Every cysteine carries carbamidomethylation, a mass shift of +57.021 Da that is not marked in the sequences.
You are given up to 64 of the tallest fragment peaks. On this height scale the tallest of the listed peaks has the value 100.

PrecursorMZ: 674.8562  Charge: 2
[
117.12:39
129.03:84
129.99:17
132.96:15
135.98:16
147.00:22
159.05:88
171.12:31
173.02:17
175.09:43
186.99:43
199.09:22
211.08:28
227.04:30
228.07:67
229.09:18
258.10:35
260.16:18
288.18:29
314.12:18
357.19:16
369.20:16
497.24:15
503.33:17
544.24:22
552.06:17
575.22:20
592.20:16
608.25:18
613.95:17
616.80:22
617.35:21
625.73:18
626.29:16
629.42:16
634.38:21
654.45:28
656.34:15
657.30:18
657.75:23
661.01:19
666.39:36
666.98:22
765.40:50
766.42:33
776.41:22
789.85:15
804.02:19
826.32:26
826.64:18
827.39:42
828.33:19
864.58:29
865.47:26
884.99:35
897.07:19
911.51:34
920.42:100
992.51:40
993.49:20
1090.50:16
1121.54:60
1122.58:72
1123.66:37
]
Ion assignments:
y(1)	175.09
y(4)	503.33
y(5)	634.38
y(6)	765.40
y(7)	864.58
y(8)	992.51
y(9)	1121.54
b(2)	228.07
b(3)	357.19
y(5)-NH3	617.35
b(2)-NH3	211.08
y(8) isotope	993.49
Ranking:
* VQEQVMMTVKR	99%
Modifications: none; Chemical formula: C56H101N17O17S2; Precursor error: -1.8 ppm; Explained intensity: 22%; Bonds covered: 7 of 10; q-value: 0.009; From protein: Plakophilin-1 (PKP1, Q13835); Measured neutral mass: 1347.698 Da; Stretches of unproven order: V1-Q2, T8-K10

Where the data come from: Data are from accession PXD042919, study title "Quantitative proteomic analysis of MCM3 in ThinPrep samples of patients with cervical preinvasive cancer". Sample from Homo sapiens. Experimental condition: material: cervical cytology cells (ThinPrep liquid-based sample); method: Orbitrap Fusion, DDA. The digesting enzyme was trypsin. Fragments were measured at unit resolution, so match them within 0.5 m/z.